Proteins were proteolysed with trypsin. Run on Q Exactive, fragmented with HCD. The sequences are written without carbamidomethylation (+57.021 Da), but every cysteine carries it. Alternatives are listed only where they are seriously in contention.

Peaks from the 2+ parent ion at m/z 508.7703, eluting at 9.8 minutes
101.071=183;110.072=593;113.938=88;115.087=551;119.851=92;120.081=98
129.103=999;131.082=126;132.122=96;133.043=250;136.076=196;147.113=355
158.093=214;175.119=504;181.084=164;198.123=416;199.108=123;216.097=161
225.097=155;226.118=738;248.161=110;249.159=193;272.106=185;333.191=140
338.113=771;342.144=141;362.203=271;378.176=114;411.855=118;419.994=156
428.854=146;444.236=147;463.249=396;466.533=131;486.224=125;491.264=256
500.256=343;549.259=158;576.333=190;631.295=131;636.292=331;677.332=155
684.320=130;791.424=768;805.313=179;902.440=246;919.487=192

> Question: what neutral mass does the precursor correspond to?
That works out to 1015.526 Da: (m/z − 1.00728) × 2.

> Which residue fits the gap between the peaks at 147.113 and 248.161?
Taking the difference yields 101.048, in agreement with threonine (T), residue mass 101.048.

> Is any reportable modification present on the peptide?
No reportable modification.

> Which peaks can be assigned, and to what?
y1-H2O (129.103) | y7 (791.424) | b2 (226.118) | a2 (198.123) | y4 (463.249) | y1 (147.113) | precursor-NH3++ (500.256) | y3 (362.203) | y8 (919.487) | y5 (576.333) | Q immonium (101.071) | y2 (248.161)

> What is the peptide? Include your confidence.
#1 PQSQLTNTK	99%